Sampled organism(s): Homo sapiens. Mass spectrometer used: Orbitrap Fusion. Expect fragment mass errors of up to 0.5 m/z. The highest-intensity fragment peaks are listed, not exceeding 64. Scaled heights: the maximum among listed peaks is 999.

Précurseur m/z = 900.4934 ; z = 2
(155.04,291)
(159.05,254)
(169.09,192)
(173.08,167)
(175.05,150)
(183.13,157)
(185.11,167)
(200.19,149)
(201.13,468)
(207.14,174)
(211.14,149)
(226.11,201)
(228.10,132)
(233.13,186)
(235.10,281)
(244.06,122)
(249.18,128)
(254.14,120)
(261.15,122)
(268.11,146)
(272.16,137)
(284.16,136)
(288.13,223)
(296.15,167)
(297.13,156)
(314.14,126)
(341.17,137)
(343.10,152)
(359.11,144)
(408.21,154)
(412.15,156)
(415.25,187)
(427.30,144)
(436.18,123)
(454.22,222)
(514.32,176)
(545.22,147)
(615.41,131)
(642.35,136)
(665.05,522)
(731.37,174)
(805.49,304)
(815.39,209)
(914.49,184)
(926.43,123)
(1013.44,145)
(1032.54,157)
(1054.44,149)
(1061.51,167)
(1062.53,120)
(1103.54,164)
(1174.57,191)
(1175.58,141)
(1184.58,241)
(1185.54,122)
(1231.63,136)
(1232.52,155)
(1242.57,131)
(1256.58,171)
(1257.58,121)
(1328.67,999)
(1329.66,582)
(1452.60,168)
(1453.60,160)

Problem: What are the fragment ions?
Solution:
m/z 155.04: y(1)
m/z 268.11: y(2)
m/z 415.25: y(3)
m/z 514.32: y(4)
m/z 642.35: y(5)
m/z 805.49: y(6)
m/z 1032.54: y(8)
m/z 1103.54: y(9)
m/z 1174.57: y(10)
m/z 1231.63: y(11)
m/z 1328.67: y(12)
m/z 665.05: y(12)++
m/z 201.13: b(2)
m/z 314.14: b(3)
m/z 183.13: b(2)-H2O
m/z 296.15: b(3)-H2O
m/z 454.22: b(5)-H2O
m/z 173.08: a(2)
m/z 343.10: a(4)
m/z 1175.58: y(10) isotope
m/z 1329.66: y(12) isotope

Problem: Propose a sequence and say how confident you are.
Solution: EALGTPGAANLYQVFIK[Label:13C(6)15N(2)] - 0.99

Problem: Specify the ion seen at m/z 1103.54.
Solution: m/z 1103.54 = y(9); the last 9 residues (ANLYQVFIK), charge 1+.

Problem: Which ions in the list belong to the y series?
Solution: y1, y2, y3, y4, y5, y6, y8, y9, y10, y11 and y12.

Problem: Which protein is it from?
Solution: Proto-oncogene vav (VAV1, P15498), residues 256 to 272.

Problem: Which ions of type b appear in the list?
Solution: b2 and b3.